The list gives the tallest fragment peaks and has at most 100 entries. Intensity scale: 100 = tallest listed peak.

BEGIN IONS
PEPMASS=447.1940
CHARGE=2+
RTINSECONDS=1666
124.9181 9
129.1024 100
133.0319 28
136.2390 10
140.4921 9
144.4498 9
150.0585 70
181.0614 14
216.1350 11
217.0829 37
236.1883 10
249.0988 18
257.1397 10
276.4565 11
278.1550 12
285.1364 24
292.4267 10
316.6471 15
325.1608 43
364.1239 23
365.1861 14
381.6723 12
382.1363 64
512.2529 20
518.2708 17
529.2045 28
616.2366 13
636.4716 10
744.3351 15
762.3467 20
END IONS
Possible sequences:
1) DEHFSKM: confident, 99%
Mods: none
Elemental formula: C38H56N10O13S
Monoisotopic mass: 892.3749 Da
Backbone bonds with an ion: 5 of 6
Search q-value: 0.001
Neutral mass: 892.373 Da
Specificity: one end was not made by the enzyme
Order not shown by the fragments: D1-E2
Ions assigned: 150.06 is y1 | 216.14 is SK internal | 217.08 is a2 | 257.14 is HF-CO internal | 278.16 is y2 | 285.14 is HF internal | 316.65 is y5-NH3^2 | 325.16 is y5^2 | 364.12 is b3-H2O | 365.19 is y3 | 382.14 is b3 | 512.25 is y4 | 529.20 is b4 | 616.24 is b5 | 744.34 is b6

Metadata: Digested with Asp-N. The mass spectrometer used was Orbitrap Exploris 480, with HCD as the fragmentation method.